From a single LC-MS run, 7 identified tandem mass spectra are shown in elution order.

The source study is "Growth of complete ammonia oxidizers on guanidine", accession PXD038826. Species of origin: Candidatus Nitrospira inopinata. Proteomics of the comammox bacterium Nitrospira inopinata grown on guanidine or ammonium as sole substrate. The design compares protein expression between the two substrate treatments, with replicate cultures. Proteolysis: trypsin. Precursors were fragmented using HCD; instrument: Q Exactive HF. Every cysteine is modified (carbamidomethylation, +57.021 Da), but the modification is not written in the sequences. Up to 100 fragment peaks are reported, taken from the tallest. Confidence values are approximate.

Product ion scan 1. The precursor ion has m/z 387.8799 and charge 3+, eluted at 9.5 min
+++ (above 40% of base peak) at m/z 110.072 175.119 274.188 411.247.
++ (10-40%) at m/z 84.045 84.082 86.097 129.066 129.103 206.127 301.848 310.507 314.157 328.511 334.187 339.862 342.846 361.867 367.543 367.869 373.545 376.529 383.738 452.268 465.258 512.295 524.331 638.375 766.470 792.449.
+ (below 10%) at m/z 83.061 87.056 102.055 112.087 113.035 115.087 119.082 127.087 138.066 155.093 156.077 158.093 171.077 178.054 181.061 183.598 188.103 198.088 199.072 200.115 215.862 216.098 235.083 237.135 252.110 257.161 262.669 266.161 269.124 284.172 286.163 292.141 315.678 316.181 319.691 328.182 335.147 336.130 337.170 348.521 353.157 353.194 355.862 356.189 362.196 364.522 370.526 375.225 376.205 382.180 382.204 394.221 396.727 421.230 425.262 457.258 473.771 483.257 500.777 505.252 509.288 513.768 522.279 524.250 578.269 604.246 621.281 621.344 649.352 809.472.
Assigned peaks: 86.097 immonium L/I; 87.056 immonium N; 110.072 immonium H; 112.087 immonium R-NH3; 158.093 y1-NH3; 175.119 y1; 188.103 a2; 198.088 b2-H2O; 199.072 b2-NH3; 206.127 y3^2; 216.098 b2; 237.135 HV internal; 252.110 NH internal; 257.161 y2-NH3; 262.669 y4^2; 274.188 y2; 316.181 y7^3; 319.691 y5^2; 335.147 b3-H2O; 336.130 b3-NH3; 353.157 b3; 382.204 parent-NH3^3; 394.221 y3-NH3; 396.727 y6-NH3^2; 411.247 y3; 465.258 y7-NH3^2; 473.771 y7^2; 522.279 y8-NH3^2; 524.331 y4; 621.281 b5-NH3; 621.344 y5-NH3; 638.375 y5; 792.449 y6-NH3; 809.472 y6
Shortlist:
1. TNHK[Carbamyl]NLHVR | very likely

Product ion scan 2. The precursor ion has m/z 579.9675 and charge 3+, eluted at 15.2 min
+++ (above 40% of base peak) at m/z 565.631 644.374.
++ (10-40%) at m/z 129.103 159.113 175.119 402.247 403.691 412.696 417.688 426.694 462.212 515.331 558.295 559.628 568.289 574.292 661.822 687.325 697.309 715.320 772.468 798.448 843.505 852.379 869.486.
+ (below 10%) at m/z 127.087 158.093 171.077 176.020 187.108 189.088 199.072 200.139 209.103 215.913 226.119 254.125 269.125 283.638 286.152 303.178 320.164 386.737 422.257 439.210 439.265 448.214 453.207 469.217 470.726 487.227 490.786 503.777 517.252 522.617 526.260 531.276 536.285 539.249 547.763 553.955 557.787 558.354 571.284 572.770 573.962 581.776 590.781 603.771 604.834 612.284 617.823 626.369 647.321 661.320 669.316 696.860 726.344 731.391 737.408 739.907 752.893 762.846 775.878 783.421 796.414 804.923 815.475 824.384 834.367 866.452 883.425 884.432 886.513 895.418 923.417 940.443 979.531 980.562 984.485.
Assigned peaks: 158.093 y1-NH3; 175.119 y1; 189.088 a2; 199.072 b2-H2O; 209.103 HA internal; 283.638 b5-H2O^2; 286.152 y2-NH3; 303.178 y2; 402.247 y3; 417.688 b7-H2O^2; 426.694 b7^2; 453.207 b8-H2O^2; 462.212 b8^2; 469.217 b4-H2O; 487.227 b4; 503.777 y8-NH3^2; 515.331 y4; 539.249 b9-NH3^2; 547.763 b9^2; 573.962 parent-H2O^3; 574.292 parent-NH3^3; 603.771 b10-NH3^2; 612.284 b10^2; 617.823 y10-NH3^2; 626.369 y5-H2O; 644.374 y5; 687.325 a6; 697.309 b6-H2O; 715.320 b6; 752.893 y12-NH3^2; 796.414 y13-NH3^2; 798.448 y6-NH3; 804.923 y13^2; 815.475 y6; 824.384 a7; 834.367 b7-H2O; 852.379 b7; 869.486 y7-NH3; 886.513 y7; 895.418 a8; 923.417 b8
Shortlist:
1. ESNRPMHAK[Carbamyl]ELVQR | very likely

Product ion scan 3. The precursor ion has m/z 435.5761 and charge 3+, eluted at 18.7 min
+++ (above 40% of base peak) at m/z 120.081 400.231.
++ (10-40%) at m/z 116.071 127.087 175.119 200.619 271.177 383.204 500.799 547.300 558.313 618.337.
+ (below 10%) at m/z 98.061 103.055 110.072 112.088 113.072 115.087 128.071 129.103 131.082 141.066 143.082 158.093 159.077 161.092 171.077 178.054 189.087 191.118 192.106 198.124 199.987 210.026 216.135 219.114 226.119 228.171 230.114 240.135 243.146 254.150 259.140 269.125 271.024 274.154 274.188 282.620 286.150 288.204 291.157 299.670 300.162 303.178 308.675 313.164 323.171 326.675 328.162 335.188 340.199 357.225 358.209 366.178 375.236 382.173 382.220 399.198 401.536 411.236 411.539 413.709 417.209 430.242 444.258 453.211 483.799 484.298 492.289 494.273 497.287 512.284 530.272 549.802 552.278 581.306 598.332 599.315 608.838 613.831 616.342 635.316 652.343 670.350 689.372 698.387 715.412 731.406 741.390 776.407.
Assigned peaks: 112.088 immonium R-NH3; 158.093 y1-NH3; 161.092 a2; 171.077 b2-H2O; 175.119 y1; 189.087 b2; 274.188 y2; 357.225 y3-H2O; 358.209 y3-NH3; 375.236 y3; 444.258 y7^2; 492.289 y8-NH3^2; 500.799 y8^2; 549.802 y9-NH3^2; 558.313 y9^2; 608.838 y10^2; 731.406 y6
Shortlist:
1. STDLRENITVR at M+1 | very likely

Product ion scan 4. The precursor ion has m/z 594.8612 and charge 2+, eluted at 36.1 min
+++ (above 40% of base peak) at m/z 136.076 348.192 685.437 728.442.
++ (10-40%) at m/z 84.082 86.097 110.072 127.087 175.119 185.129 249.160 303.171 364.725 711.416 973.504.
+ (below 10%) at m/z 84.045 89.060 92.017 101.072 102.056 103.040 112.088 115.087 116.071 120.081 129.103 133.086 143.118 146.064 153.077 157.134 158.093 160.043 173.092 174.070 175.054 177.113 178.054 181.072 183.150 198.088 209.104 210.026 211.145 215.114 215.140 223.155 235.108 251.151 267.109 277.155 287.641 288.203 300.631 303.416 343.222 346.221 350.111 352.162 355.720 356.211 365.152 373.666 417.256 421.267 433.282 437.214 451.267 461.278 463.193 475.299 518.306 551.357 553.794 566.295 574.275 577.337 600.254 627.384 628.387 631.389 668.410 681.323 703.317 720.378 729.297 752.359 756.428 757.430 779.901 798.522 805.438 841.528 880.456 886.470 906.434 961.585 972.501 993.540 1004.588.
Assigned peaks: 86.097 immonium L/I; 112.088 immonium R-NH3; 136.076 immonium Y; 157.134 a2; 158.093 y1-NH3; 173.092 TA internal; 175.119 y1; 183.150 IP-CO internal; 185.129 b2; 211.145 IP internal; 215.140 LT internal; 235.108 AY internal; 249.160 YI-CO internal; 277.155 YI internal; 346.221 y2; 348.192 b3; 355.720 y6-H2O^2; 356.211 y6-NH3^2; 364.725 y6^2; 417.256 y3; 421.267 y7^2; 433.282 a4; 461.278 b4; 518.306 y4; 631.389 y5; 711.416 y6-NH3; 728.442 y6; 841.528 y7; 1004.588 y8
Shortlist:
1. LAYIPLTAK[Carbamyl]R | very likely

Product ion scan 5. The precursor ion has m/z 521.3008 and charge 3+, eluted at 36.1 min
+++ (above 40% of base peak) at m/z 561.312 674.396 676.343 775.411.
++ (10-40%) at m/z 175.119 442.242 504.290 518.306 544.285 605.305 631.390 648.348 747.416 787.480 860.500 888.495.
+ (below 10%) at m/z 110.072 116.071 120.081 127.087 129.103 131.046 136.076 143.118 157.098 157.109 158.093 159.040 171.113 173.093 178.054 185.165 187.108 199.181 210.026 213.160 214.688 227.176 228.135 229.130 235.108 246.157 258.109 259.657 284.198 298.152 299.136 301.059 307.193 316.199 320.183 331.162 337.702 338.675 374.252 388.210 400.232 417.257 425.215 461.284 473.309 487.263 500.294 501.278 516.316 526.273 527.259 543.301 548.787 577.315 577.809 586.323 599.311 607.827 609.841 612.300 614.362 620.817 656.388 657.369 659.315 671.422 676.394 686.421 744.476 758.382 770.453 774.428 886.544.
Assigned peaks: 136.076 immonium Y; 143.118 AV-CO internal; 157.109 y1-H2O; 158.093 y1-NH3; 171.113 AV internal; 175.119 y1; 185.165 VL-CO internal; 199.181 LL-CO internal; 213.160 VL internal; 227.176 LL internal; 229.130 y2-NH3; 235.108 YA internal; 246.157 y2; 284.198 AVL internal; 337.702 y6^2; 338.675 b6^2; 388.210 b7^2; 400.232 y3-NH3; 417.257 y3; 425.215 b4-NH3; 442.242 b4; 487.263 y4-NH3; 504.290 y4; 543.301 y5-H2O; 544.285 y5-NH3; 561.312 y5; 577.315 a5; 605.305 b5; 648.348 a6; 656.388 y6-H2O; 657.369 y6-NH3; 659.315 b6-NH3; 674.396 y6; 676.343 b6; 747.416 a7; 758.382 b7-NH3; 770.453 y7-NH3; 775.411 b7; 787.480 y7; 860.500 a8; 886.544 y8; 888.495 b8
Shortlist:
1. RAVDYAVLLGSK[Carbamyl]AR | very likely

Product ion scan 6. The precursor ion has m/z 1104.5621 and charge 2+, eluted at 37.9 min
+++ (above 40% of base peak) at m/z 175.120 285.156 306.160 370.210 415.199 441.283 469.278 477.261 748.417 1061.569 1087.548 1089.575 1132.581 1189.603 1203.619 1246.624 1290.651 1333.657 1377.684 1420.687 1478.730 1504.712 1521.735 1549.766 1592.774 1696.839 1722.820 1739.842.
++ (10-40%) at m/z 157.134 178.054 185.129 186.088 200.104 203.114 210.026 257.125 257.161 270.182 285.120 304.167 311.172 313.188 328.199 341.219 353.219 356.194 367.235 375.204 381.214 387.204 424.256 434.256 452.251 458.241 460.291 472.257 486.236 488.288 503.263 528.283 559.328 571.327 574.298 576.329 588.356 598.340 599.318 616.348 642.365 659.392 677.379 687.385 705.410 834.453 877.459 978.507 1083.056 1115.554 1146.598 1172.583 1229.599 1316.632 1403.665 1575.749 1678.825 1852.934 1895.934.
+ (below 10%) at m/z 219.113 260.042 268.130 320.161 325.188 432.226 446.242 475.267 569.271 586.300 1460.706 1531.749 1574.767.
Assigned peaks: 157.134 a2; 175.120 y1; 185.129 b2; 186.088 QG internal; 200.104 AQ internal; 219.113 FA internal; 257.125 AQG internal; 285.156 QGV internal; 304.167 GVF internal; 306.160 y2; 313.188 b3; 320.161 FAT internal; 356.194 AQGV internal; 370.210 b4; 375.204 GVFA internal; 432.226 QGVF internal; 441.283 a5; 452.251 b5-NH3; 469.278 b5; 477.261 y3; 503.263 TVK[Carbamyl]M internal; 576.329 y4; 586.300 y11-H2O^2; 588.356 a6; 598.340 b6-H2O; 599.318 b6-NH3; 616.348 b6; 659.392 a7; 677.379 y5; 687.385 b7; 748.417 y6; 877.459 y7; 978.507 y8; 1115.554 y10-NH3; 1132.581 y10; 1172.583 y11-NH3; 1189.603 y11; 1229.599 y12-NH3; 1246.624 y12; 1316.632 y13-NH3; 1333.657 y13; 1403.665 y14-NH3; 1420.687 y14; 1460.706 b16; 1504.712 y15-NH3; 1521.735 y15; 1531.749 b17; 1574.767 y16-H2O; 1575.749 y16-NH3; 1592.774 y16; 1722.820 y17-NH3; 1739.842 y17; 1895.934 y19
Shortlist:
1. LAQGVFATSSGGPGTEATVK[Carbamyl]MR | very likely

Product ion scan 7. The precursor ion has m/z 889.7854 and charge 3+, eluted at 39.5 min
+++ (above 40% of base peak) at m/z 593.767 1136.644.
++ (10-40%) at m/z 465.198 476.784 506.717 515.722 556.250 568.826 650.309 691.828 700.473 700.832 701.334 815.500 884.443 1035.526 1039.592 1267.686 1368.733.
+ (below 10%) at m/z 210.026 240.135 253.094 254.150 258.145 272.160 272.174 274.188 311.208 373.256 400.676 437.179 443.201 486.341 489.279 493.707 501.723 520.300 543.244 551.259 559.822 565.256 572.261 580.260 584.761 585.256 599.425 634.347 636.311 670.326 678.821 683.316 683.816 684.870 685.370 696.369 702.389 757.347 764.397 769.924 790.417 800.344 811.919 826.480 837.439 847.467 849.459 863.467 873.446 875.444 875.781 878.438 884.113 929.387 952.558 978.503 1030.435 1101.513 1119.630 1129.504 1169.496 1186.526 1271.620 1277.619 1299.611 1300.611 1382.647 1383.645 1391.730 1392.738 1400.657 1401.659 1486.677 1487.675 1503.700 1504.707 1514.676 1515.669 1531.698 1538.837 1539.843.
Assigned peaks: 240.135 TVG-H2O internal; 253.094 HD internal; 254.150 GIT-H2O internal; 258.145 TVG internal; 272.160 GIT internal; 274.188 y2; 373.256 y3; 400.676 b6^2; 437.179 PSHD internal; 443.201 b3; 465.198 b7^2; 476.784 y8^2; 486.341 y4; 506.717 b8-H2O^2; 515.722 b8^2; 520.300 y9^2; 556.250 b9-H2O^2; 559.822 y10-H2O^2; 565.256 b9^2; 568.826 y10^2; 580.260 b4; 584.761 b10-H2O^2; 585.256 b10-NH3^2; 593.767 b10^2; 599.425 y5; 634.347 y11^2; 650.309 b11^2; 684.870 y12^2; 685.370 y12^2 isotope; 691.828 b12-H2O^2; 700.473 y6; 700.832 b12^2; 701.334 b12^2 isotope; 757.347 b13-H2O^2; 769.924 y14^2; 800.344 b6; 815.500 y7; 884.113 parent-NH3^3; 884.443 parent-NH3^3 isotope; 929.387 b7; 952.558 y8; 1030.435 b8; 1039.592 y9; 1101.513 a9; 1129.504 b9; 1136.644 y10; 1169.496 b10-NH3; 1186.526 b10; 1267.686 y11; 1271.620 a11; 1299.611 b11; 1300.611 b11 isotope; 1368.733 y12; 1382.647 b12-H2O; 1383.645 b12-H2O isotope; 1400.657 b12; 1401.659 b12 isotope; 1503.700 a13; 1504.707 a13 isotope; 1514.676 b13-NH3; 1515.669 b13-NH3 isotope; 1531.698 b13; 1538.837 y14; 1539.843 y14 isotope
Shortlist:
1. [Carbamyl]-DRQHGYETVGITMPSHDTIIVVR | very likely